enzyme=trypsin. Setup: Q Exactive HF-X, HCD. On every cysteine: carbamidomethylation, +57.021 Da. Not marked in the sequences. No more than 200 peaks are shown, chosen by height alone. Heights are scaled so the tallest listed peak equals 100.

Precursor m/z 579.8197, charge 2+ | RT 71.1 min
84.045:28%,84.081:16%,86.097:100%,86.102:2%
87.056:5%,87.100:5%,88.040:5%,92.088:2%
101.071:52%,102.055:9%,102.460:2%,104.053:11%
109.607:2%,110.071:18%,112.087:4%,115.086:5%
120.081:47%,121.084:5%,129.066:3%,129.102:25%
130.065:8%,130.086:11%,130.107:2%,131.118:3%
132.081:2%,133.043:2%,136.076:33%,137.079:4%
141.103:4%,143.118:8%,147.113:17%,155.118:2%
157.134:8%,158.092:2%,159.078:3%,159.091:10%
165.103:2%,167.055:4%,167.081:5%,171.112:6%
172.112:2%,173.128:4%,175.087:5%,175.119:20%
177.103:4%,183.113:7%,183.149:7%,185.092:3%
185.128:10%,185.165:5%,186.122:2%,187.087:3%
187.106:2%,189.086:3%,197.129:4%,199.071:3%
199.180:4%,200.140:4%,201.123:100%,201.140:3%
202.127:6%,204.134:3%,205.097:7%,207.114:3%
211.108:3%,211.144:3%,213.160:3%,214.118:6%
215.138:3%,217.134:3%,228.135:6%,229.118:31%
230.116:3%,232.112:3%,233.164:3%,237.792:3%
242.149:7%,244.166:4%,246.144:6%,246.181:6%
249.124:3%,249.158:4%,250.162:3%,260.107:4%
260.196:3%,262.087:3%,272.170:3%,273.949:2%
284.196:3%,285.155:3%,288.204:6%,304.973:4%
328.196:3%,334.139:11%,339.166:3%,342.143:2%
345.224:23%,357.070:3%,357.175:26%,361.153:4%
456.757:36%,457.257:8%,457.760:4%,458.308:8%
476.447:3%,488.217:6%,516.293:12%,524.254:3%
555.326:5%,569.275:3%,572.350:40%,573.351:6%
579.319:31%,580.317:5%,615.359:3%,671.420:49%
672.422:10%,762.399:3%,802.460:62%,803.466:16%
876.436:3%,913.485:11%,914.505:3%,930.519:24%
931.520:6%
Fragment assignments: 201.123 = a2; 86.097 = immonium L/I; 802.460 = y7; 101.071 = immonium Q; 671.420 = y6; 572.350 = y5; 229.118 = b2; 84.045 = immonium Q-NH3; 357.175 = b3; 930.519 = y8; 345.224 = y3; 175.119 = y1; 803.466 = y7 M+1; 104.053 = immonium M; 913.485 = y8-NH3; 672.422 = y6 M+1; 458.308 = y4; 143.118 = internal IG-CO; 242.149 = internal LQ; 288.204 = y2; 573.351 = y5 M+1; 931.520 = y8 M+1; 171.112 = internal IG; 202.127 = a2 M+1; 488.217 = b4; 214.118 = internal VN; 228.135 = internal NI; 87.100 = immonium L/I M+1; 88.040 = a1; 555.326 = y5-NH3; 87.056 = immonium N; 260.107 = internal QM; 200.140 = internal NI-CO; 112.087 = immonium R-NH3; 569.275 = b5-H2O; 232.112 = internal QM-CO; 211.108 = b2-H2O; 285.155 = internal NIG; 284.196 = internal IGL; 328.196 = y3-NH3; 339.166 = b3-H2O; 158.092 = y1-NH3; 186.122 = internal VN-CO
Rank 1: DLQMVNIGLR (high)
Formula: C49H87N15O15S
Calculated monoisotopic mass: 1157.6227 Da
Error: +1.9 ppm
Intensity explained: 58%